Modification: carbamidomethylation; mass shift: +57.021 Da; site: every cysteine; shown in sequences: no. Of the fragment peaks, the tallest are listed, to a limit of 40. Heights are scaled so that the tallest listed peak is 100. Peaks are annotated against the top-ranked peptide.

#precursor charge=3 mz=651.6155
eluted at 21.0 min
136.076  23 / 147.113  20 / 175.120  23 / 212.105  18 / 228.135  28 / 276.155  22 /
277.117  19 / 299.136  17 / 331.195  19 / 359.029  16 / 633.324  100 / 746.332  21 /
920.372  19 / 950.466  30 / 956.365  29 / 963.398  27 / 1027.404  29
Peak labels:
- 147.113: y1+
- 331.195: y3+
- 956.365: y8+
- 1027.404: y9+
- 920.372: y16++
- 963.398: y9-CH4SO+
- 299.136: int PNS
Top candidate: IPNSETFHAASCM(ox)CPSK
Confidence: probable
Other candidates: none close
Elemental formula: C80H125N23O28S3
From protein: Isoform 1 of Pleckstrin homology domain-containing family S member 1 (PLEKHS1, Q5SXH7-1)
Position in protein: 412-428
Protein's organism: Homo sapiens

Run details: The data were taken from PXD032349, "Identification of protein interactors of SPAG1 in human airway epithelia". Sample organism: Homo sapiens. Enzyme: trypsin. Peptides were fragmented with HCD and the spectra were recorded on Q Exactive HF.